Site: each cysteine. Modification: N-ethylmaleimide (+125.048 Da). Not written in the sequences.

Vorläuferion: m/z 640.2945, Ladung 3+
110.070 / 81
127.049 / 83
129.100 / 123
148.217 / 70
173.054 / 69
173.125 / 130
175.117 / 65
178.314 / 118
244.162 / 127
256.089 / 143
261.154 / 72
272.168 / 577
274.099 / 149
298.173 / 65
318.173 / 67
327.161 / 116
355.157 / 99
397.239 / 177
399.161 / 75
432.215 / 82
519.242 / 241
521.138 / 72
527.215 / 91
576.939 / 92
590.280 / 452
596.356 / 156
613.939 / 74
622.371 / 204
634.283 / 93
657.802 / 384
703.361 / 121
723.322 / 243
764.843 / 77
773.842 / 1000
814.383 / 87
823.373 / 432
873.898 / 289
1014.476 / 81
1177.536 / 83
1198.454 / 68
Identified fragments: imm(H) at 110.07; y1-H2O at 129.10; b2 at 173.05; b3-H2O at 256.09; y2 at 261.15; b3 at 274.10; y3 at 318.17; b4-H2O at 355.16; y4 at 432.22; y5 at 519.24; y6 at 590.28; prec-H2O(3+) at 634.28; y7 at 703.36; y13(2+) at 723.32; y14-H2O(2+) at 764.84; y14(2+) at 773.84; y15-H2O(2+) at 814.38; y15(2+) at 823.37; y16(2+) at 873.90
Sequences that fit: {"GDTVTM(ox)HYHGTLASNGNK": "65%", "GDTVTMHYH(ox)GTLASNGNK": "30%"}
Measured neutral mass: 1917.862 Da

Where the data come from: The study's record names Yarrowia lipolytica and Rhodotorula toruloides. Experimental condition: strain: IFO0880; material: cells; method: label-free data-dependent acquisition, Orbitrap Fusion Lumos. Proteolytic enzyme: trypsin. Peptides were fragmented with HCD.